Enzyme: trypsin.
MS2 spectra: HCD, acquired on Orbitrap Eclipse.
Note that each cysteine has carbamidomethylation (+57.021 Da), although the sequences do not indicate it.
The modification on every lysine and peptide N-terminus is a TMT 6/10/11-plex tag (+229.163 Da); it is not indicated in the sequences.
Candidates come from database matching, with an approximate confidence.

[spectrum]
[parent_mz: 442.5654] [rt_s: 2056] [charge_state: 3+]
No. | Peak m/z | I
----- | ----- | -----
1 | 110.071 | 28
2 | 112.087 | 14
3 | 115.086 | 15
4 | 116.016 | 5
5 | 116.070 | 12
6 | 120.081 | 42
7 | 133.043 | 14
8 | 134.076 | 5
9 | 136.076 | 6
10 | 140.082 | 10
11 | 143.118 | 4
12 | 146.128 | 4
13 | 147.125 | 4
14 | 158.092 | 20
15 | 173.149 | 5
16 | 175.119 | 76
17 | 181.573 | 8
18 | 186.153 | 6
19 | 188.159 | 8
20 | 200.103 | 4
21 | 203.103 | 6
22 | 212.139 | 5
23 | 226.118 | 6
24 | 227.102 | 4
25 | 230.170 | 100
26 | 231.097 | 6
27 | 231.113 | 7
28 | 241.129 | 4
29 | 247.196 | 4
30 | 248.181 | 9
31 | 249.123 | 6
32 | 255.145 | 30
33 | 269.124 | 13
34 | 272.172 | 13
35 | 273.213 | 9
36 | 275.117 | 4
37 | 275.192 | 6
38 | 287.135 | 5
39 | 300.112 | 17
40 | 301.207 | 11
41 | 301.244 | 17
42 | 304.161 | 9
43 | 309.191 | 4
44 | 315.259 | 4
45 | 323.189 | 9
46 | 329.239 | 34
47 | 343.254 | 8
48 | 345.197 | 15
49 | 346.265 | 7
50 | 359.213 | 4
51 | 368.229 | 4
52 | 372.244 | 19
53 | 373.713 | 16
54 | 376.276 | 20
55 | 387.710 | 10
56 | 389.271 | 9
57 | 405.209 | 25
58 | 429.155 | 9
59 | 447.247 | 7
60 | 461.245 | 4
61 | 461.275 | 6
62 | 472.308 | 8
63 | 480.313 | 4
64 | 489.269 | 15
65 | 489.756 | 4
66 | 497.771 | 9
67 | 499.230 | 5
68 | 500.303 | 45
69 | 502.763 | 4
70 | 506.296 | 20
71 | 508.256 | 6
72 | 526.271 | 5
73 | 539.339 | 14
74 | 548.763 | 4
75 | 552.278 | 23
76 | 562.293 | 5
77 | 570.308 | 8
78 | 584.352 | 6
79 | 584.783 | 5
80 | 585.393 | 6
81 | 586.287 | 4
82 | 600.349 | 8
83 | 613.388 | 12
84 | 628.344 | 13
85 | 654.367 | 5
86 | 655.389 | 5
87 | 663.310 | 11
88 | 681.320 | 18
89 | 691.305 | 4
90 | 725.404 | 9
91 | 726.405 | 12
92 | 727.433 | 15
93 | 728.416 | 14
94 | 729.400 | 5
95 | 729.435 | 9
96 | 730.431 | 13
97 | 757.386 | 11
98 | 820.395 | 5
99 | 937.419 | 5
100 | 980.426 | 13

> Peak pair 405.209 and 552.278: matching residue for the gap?
Subtraction gives 147.069, which matches the residue mass of phenylalanine (F) (147.068).

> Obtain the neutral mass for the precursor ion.
Multiplying (m/z − 1.00728) by 3 gives a neutral mass of 1324.674 Da.

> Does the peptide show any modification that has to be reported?
Modifications to report: none.

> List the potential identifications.
VCREFTER
How sure: 0.99

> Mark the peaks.
* 175.119 = y1
* 304.161 = y2
* 405.209 = y3
* 552.278 = y4
* 681.320 = y5
* 499.230 = y7^2+
* 329.239 = b1
* 489.269 = b2
* 323.189 = b3^2+
* 387.710 = b4^2+
* 461.245 = b5^2+
* 158.092 = y1-NH3
* 287.135 = y2-NH3
* 663.310 = y5-H2O
* 820.395 = y6-NH3
* 980.426 = y7-NH3
* 628.344 = b3-NH3
* 757.386 = b4-NH3
* 502.763 = b6-H2O^2+
* 301.244 = a1
* 461.275 = a2
* 112.087 = Imm-R-NH3
* 120.081 = Imm-F
* 133.043 = Imm-C(cam)
* 230.170 = tag ion

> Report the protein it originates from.
Ubiquitin carboxyl-terminal hydrolase isozyme L1 (Uchl1, Q9R0P9), residues 200 to 207.